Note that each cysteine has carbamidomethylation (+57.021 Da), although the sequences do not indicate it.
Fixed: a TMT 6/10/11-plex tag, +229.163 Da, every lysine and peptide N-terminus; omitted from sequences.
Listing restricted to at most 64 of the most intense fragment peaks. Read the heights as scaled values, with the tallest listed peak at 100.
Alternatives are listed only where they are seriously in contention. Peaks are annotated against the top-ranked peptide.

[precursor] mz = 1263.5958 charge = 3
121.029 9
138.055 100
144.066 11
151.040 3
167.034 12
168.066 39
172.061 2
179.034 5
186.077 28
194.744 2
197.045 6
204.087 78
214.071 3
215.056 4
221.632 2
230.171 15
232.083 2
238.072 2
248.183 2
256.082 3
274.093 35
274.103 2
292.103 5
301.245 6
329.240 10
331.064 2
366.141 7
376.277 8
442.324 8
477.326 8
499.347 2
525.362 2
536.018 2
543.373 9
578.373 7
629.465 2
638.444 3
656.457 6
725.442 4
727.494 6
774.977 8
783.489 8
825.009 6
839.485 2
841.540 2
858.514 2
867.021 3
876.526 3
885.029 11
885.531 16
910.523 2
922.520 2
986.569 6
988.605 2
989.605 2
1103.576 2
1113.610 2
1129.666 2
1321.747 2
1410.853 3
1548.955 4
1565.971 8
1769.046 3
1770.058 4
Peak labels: ox HexNAc fragment (138.055), ox HexNAc fragment (144.066), ox HexNAc-2H2O (168.066), ox HexNAc-H2O (186.077), ox HexNAc (204.087), intact tag (230.171), a1 (301.245), b1 (329.240), ox HexHexNAc (366.141), y1 (376.277), b2 (442.324), y2 (477.326), b3-H2O (525.362), b3 (543.373), y3 (578.373), b4-H2O (638.444), b4 (656.457), y4 (725.442), b5 (727.494), Y0++ (783.489), y5 (839.485), b6 (841.540), Y1++ (885.029), Y1++ M+1 (885.531), y6 (910.523), Y2++ (986.569), b7 (988.605), b7 M+1 (989.605), Y0 (1565.971), Y1 (1769.046), Y1 M+1 (1770.058)
Suggested sequence: VLTLANFTTK plus an N-glycan near 2223 Da; its composition is open
Conf.: 0.90
Measured neutral mass: 3787.766 Da

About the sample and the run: Sampled organism(s): Mus musculus. Proteins were proteolysed with trypsin. MS/MS acquired on Orbitrap Fusion Lumos.